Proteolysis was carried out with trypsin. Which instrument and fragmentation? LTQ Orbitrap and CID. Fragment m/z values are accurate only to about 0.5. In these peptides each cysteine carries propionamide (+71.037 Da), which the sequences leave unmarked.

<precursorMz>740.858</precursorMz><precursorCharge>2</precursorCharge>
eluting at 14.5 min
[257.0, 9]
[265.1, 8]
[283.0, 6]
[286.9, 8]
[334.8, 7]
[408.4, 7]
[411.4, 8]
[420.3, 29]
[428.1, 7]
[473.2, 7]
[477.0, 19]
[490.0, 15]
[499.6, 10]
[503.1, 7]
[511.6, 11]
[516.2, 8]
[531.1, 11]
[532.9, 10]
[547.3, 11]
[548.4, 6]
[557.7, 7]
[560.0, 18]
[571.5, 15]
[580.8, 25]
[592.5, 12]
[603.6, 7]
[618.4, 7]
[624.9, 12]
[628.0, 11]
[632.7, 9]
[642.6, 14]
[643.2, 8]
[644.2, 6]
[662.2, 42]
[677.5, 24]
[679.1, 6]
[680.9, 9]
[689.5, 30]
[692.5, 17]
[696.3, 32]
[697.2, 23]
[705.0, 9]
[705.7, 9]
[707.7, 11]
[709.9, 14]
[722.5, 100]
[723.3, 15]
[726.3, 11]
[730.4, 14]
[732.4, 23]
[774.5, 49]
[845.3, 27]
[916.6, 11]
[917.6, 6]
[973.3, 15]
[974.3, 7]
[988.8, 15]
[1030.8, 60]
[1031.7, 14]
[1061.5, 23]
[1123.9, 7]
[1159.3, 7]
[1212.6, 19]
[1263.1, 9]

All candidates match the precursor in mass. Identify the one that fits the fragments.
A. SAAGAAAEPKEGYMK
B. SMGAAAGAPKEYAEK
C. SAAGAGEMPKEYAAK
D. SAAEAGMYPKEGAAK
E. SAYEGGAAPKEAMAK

E. Ion types: b and y; matched: 6 for A, 3 for B, 8 for C, 6 for D and 16 for E.

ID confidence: firm
Annotated peaks: 420.3 (y4), 677.5 (y6), 774.5 (y7), 845.3 (y8), 916.6 (y9), 973.3 (y10), 1030.8 (y11), 516.2 (y11 2+), 662.2 (y13 2+), 1061.5 (b11), 547.3 (b6-H2O), 618.4 (b7-H2O), 689.5 (b8-H2O), 917.6 (y9 isotope), 974.3 (y10 isotope), 1031.7 (y11 isotope)